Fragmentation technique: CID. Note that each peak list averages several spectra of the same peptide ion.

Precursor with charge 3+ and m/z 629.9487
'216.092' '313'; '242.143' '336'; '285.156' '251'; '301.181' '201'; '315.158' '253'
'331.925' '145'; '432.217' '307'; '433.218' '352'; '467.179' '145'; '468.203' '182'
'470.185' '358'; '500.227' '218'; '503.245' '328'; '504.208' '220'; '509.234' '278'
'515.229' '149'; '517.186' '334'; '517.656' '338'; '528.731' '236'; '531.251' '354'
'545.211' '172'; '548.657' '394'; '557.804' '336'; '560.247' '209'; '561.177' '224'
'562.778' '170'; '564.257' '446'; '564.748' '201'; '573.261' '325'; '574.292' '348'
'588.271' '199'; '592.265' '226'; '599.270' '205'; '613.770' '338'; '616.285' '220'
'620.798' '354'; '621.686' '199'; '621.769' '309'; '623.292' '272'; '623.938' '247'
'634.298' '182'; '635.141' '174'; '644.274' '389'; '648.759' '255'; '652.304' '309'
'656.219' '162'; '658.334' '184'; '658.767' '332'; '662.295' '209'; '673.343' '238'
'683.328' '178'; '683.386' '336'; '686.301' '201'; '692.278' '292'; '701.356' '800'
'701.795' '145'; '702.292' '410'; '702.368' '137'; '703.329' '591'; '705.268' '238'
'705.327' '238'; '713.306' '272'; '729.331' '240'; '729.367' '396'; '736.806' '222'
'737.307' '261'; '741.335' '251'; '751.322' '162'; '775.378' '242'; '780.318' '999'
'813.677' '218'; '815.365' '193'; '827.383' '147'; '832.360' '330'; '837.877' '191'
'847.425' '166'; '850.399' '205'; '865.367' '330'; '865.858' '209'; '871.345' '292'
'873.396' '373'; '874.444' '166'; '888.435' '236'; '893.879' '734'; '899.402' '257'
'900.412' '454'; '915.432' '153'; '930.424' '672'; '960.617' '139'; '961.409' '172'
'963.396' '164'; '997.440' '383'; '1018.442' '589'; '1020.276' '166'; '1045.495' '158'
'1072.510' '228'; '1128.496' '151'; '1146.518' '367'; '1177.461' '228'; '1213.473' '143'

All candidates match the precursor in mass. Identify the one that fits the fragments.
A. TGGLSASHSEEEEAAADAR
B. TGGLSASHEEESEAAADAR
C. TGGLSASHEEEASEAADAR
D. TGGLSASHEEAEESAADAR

A

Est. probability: 0.99
Fragment annotation: {"432.217": "y4", "503.245": "y5", "703.329": "y7", "832.360": "y8", "961.409": "y9", "1177.461": "y11", "736.806": "y14++", "780.318": "y15++", "865.367": "y17++", "893.879": "y18++", "216.092": "b3", "574.292": "b7", "528.731": "b11++", "686.301": "y7-NH3", "815.365": "y8-NH3", "692.278": "y13-H2O++", "648.759": "b13-H2O++", "623.938": "precursor-H2O+++", "315.158": "internal GGLS", "737.307": "y14++ isotope", "865.858": "y17++ isotope"}